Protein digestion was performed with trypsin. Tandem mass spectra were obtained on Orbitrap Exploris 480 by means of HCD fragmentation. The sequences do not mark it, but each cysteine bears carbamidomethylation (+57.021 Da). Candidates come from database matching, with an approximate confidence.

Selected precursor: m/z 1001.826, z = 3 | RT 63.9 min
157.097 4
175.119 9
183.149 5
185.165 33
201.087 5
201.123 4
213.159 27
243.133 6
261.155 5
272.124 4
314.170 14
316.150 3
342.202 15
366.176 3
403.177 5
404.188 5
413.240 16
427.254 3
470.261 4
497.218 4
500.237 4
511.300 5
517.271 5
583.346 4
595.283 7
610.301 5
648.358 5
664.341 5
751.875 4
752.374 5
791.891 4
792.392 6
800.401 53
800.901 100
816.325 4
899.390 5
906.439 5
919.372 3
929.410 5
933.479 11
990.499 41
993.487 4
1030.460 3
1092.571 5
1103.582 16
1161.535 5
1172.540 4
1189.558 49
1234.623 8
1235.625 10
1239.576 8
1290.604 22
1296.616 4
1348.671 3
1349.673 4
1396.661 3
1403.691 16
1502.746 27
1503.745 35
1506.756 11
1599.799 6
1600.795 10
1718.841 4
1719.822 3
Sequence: VLEALGVDMIDESEVLTPADEEHHINK
Match probability: 0.99
Mods: none
Cleavages seen: 15 of 26
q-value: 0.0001
Fragment assignments:
185.165	a2
213.159	b2
261.155	y2
272.124	int(GVD)
314.170	int(LEA)
316.150	int(SEV)
342.202	b3
413.240	b4
427.254	int(LEAL)
511.300	y4
583.346	b6
595.283	y10^2
648.358	y5
751.875	y13^2
752.374	y13^2 13C
906.439	y7
1161.535	y20^2
1172.540	y10-NH3
1189.558	y10
1239.576	y22^2
1290.604	y11
1403.691	y12
1502.746	y13
1503.745	y13 13C
1600.795	b15
1718.841	y15